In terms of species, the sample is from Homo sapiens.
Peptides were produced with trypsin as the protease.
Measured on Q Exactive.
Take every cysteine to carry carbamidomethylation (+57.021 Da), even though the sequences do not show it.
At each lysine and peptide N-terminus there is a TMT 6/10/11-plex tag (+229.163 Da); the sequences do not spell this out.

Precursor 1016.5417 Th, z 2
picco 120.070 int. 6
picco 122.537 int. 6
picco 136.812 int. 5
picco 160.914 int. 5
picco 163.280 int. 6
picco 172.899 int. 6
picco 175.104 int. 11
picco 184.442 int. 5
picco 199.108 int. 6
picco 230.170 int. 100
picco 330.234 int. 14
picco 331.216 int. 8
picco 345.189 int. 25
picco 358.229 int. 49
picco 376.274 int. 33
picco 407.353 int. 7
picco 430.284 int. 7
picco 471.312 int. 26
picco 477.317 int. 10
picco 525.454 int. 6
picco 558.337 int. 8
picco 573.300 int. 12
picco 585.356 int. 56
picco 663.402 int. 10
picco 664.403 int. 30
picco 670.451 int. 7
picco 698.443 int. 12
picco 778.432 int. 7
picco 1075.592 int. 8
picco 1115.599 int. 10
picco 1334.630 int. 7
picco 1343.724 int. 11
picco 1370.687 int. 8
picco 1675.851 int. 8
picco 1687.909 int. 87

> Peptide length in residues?
Its length is 13 residues.

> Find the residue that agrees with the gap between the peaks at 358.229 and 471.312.
They sit 113.083 apart, and that matches leucine or isoleucine (L/I) (residue mass 113.084).

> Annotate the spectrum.
376.27 → y1 +K
477.32 → y2 +T
663.40 → y3 +W
778.43 → y4 +D
1334.63 → y9
358.23 → b1 +Q
471.31 → b2 +L
585.36 → b3 +N
698.44 → b4 +L
330.23 → a1
230.17 → intact tag

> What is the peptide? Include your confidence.
QLNLPENTDDWTK 0.99

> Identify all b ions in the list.
b1, b2, b3 and b4.

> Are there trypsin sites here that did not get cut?
It has none.

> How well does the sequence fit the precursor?
The error is +0.5 ppm relative to the theoretical m/z of 1016.5412.